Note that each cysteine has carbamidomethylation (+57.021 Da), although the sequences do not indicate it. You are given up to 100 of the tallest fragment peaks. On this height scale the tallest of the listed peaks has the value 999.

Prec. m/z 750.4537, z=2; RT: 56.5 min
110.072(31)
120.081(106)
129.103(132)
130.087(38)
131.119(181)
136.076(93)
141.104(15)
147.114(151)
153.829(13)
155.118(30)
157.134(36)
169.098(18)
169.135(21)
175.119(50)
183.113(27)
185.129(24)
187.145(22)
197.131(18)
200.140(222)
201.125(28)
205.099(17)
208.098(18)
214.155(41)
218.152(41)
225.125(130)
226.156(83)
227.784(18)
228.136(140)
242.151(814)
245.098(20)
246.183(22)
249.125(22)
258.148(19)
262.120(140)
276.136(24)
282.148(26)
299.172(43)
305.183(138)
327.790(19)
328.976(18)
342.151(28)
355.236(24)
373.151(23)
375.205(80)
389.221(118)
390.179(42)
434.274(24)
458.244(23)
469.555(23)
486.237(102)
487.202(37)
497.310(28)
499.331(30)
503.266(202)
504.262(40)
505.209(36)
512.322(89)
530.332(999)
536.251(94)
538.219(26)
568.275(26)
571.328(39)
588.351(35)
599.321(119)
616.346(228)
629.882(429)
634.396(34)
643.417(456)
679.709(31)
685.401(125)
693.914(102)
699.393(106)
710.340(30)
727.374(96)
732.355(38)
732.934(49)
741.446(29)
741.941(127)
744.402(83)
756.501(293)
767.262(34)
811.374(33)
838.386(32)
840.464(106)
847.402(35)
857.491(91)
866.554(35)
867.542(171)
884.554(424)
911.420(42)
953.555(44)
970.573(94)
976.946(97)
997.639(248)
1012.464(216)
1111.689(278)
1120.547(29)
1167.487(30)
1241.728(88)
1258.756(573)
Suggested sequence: LQFNLQILPKSAK, probability 99%
Molecular formula: C70H118N18O18 | Calculated mass: 1498.8871 Da | Backbone bonds with an ion: 11 of 12 | Source protein: Eukaryotic translation initiation factor 3 subunit D (EIF3D, O15371) | Position in protein: 115-127 | Taxon: Homo sapiens | Neutral mass: 1498.893 Da
Annotation:
y1 147.114
y2 218.152
y3 305.183
y5 530.332
y6 643.417
y7 756.501
y8 884.554
y9 997.639
y9(2+) 499.331
y10 1111.689
y11 1258.756
y11(2+) 629.882
y12(2+) 693.914
b2 242.151
b3 389.221
b4 503.266
b5 616.346
b6 744.402
b7 857.491
b8 970.573
y1-H2O 129.103
y1-NH3 130.087
y2-H2O 200.140
y2-NH3 201.125
y5-H2O 512.322
y8-H2O 866.554
y8-NH3 867.542
y8-NH3(2+) 434.274
y11-NH3 1241.728
y12-NH3(2+) 685.401
b2-NH3 225.125
b4-NH3 486.237
b5-NH3 599.321
b6-NH3 727.374
b7-NH3 840.464
b8-NH3 953.555
a2 214.155
a5 588.351
prec-H2O(2+) 741.446
prec-NH3(2+) 741.941
PK internal 226.156
NL internal 228.136
FN internal 262.120
QF internal 276.136
LQI internal 355.236
FNL internal 375.205
QFN internal 390.179
immonium F 120.081

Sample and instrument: organism=Homo sapiens. How were the ions fragmented? By HCD.